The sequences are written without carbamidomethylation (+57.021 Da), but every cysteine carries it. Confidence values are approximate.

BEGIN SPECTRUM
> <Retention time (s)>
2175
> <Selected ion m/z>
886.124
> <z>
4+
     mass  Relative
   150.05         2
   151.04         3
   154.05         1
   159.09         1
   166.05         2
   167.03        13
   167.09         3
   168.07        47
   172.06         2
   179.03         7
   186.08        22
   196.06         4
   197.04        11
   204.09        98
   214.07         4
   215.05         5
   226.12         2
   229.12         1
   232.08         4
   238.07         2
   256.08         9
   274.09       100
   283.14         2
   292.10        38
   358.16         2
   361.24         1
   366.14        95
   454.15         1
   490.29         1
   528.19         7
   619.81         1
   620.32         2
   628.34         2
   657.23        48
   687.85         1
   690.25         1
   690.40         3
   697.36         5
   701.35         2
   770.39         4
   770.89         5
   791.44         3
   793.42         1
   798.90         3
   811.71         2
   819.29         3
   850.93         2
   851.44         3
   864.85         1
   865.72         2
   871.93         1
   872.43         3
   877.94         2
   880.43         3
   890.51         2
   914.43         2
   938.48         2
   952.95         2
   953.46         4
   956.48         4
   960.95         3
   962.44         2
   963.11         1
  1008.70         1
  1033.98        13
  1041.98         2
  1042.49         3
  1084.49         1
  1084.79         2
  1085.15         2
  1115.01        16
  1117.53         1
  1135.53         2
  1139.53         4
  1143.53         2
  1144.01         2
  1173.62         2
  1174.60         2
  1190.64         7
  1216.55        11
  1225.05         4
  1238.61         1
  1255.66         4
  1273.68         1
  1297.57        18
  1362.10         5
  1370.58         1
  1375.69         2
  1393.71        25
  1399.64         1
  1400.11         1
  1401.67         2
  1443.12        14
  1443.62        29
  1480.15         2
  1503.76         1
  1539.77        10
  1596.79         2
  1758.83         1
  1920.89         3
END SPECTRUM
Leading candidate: WN(+2350.83)VTSLETLK
How sure: good
Modifications: an N-glycan of composition HexNAc4Hex5Fuc1NeuAc2 on N2
Elemental formula: C144H233N19O82
Theoretical neutral mass: 3540.4646 Da
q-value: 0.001
Protein match: Mesothelin (MSLN, Q13421)
Location: 387-396
Fragment annotation: 159.09 = imm. W, 168.07 = HexNAc-2H2O, 186.08 = HexNAc-H2O, 204.09 = HexNAc, 274.09 = NeuAc-H2O, 292.10 = NeuAc, 361.24 = y(3), 366.14 = HexHexNAc, 490.29 = y(4), 528.19 = Hex2HexNAc, 657.23 = HexHexNAcNeuAc, 690.40 = y(6), 697.36 = Y1^2, 701.35 = b(6), 770.39 = Y1+Fuc^2, 770.89 = Y1+Fuc^2 iso1, 791.44 = y(7), 798.90 = Y2^2, 871.93 = Y2+Fuc^2, 872.43 = Y2+Fuc^2 iso1, 890.51 = y(8), 914.43 = b(8)-NH3, 960.95 = Y4^2, 1041.98 = Y5^2, 1042.49 = Y5^2 iso1, 1190.64 = Y0, 1393.71 = Y1, 1539.77 = Y1+Fuc, 1596.79 = Y2, 1758.83 = Y3, 1920.89 = Y4

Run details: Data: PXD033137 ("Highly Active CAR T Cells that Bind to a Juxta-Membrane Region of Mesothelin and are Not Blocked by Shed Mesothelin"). Origin (species): Homo sapiens. The sample: material: ascites; extract: anti-MSLN affinity-purified shed MSLN, trypsin digest; fraction: fraction 4. Protein cleavage by trypsin. The mass spectrometer used for acquisition was Orbitrap Fusion.